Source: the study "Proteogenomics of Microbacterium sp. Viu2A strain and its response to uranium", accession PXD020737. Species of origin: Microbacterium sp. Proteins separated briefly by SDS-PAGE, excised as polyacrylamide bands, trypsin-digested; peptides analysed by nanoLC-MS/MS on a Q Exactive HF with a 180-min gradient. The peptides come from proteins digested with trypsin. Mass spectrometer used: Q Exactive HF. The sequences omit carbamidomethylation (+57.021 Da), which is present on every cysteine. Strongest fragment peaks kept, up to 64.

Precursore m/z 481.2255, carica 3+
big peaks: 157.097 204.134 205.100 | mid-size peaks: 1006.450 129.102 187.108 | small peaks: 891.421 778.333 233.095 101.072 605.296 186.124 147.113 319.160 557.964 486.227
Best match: TMDVDRYEIDGK (prob. 90%)
PTMs: none; Chemical formula: C60H96N16O23S; Calculated monoisotopic mass: 1440.6555 Da; Matched intensity: 55%; Bonds covered: 4 of 11; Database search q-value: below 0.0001
Peak assignments: 204.13 y(2) | 205.10 a(2) | 129.10 y(1)-H2O | 187.11 y(2)-NH3 | 233.10 b(2) | 186.12 y(2)-H2O | 147.11 y(1) | 319.16 y(3) | 486.23 DVDR internal